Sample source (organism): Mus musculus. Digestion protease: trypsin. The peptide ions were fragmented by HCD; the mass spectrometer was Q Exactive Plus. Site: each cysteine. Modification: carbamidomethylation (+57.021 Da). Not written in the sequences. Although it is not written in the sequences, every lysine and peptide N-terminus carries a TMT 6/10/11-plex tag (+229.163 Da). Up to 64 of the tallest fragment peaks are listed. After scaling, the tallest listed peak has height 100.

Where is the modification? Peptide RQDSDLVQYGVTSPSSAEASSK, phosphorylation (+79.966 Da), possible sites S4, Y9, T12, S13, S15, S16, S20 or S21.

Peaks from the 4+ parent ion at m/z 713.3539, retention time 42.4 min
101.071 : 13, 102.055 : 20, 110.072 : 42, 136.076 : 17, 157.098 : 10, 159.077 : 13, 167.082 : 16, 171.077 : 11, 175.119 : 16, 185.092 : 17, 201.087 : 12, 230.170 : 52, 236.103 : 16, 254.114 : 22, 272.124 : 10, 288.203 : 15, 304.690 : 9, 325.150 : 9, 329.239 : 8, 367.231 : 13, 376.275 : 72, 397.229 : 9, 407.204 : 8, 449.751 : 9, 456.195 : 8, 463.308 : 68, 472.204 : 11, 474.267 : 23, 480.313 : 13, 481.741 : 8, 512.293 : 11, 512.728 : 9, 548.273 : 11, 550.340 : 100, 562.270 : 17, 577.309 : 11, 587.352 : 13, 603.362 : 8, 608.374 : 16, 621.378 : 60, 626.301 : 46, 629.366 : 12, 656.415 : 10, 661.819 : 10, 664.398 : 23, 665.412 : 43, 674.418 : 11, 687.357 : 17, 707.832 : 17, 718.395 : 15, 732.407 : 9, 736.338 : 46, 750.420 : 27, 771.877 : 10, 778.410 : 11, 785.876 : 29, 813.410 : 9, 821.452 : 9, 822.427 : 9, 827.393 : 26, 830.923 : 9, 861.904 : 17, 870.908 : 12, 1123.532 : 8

Localized to S4: RQDS(ph)DLVQYGVTSPSSAEASSK. Take b5²⁺ at 456.195, b7²⁺ at 562.270 and b8²⁺ at 626.301: this evidence fits S4 and not Y9. Putting the modification on S4 matches b8²⁺ at 626.301, b10²⁺ at 736.338 and b11²⁺ at 785.876; putting it on T12 does not. It is S4, and not S13, that fits b8²⁺ at 626.301, b10²⁺ at 736.338 and b11²⁺ at 785.876.

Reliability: high
Fragment annotation: 550.340 is y3 | 376.275 is y1 | 463.308 is y2 | 621.378 is y4 | 230.170 is whole tag | 736.338 is b10²⁺ | 626.301 is b8²⁺ | 785.876 is b11²⁺ | 750.420 is y5 | 827.393 is b12-H2O²⁺ | 254.114 is int(SPS-H2O) | 102.055 is immonium E | 562.270 is b7²⁺ | 707.832 is b9²⁺ | 185.092 is int(SP) | 687.357 is b10-H3PO4²⁺ | 136.076 is immonium Y | 167.082 is int(SP-H2O) | 101.071 is immonium Q | 159.077 is int(SA) | 870.908 is b13-H2O²⁺ | 201.087 is int(AE) | 577.309 is b8-H3PO4²⁺ | 472.204 is int(PSSAE) | 272.124 is int(SPS) | 157.098 is int(GV) | 830.923 is b13-H3PO4²⁺ | 821.452 is y6 | 732.407 is y5-H2O | 813.410 is b5-H3PO4 | 456.195 is b5²⁺ | 1123.532 is b7 | 603.362 is y4-H2O | 407.204 is b5-H3PO4²⁺